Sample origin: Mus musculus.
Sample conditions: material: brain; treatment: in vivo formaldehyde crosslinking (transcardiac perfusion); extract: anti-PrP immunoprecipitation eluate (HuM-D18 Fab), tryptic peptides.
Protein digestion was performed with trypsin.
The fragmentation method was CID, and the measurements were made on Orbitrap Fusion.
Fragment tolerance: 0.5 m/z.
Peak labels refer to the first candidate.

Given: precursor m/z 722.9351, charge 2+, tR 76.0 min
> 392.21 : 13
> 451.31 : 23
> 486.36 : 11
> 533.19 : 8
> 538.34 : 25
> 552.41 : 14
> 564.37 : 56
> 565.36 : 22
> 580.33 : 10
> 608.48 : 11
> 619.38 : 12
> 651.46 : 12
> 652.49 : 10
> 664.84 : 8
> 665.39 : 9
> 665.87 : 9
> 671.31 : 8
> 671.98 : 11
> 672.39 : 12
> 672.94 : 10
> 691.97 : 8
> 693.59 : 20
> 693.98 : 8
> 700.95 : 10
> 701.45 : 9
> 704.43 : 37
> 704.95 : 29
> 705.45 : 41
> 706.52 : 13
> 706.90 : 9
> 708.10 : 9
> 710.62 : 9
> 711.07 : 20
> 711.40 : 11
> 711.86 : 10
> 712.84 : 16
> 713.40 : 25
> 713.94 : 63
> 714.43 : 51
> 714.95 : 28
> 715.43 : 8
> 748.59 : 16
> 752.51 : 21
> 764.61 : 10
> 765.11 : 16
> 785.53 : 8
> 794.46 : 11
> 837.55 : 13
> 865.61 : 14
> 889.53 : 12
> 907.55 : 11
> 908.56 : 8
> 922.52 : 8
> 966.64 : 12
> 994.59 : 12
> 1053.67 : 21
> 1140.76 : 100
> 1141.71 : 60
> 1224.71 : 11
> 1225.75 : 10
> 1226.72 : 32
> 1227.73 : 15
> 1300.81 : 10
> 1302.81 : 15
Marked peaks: b1 (392.21), y1 or a2 (451.31), y2 (538.34), a3 (552.41), b3 (580.33), y3 (651.46), parent-H2O 2+ (713.94), y4 (752.51), b5 (794.46), y5 (865.61), b6-H2O (889.53), b6 (907.55), b6 isotope (908.56), y6 (966.64), b7 (994.59), y7 (1053.67)
Assignment: [+304.2054]-SSTLTLSK[+304.2054]
How sure: 0.90
Formula: C49[13C]14H113N15[15N]2O20
Mass error: -14.0 ppm
Share of listed intensity explained: 24%
Bonds covered: 7 of 7
Measured neutral mass: 1443.856 Da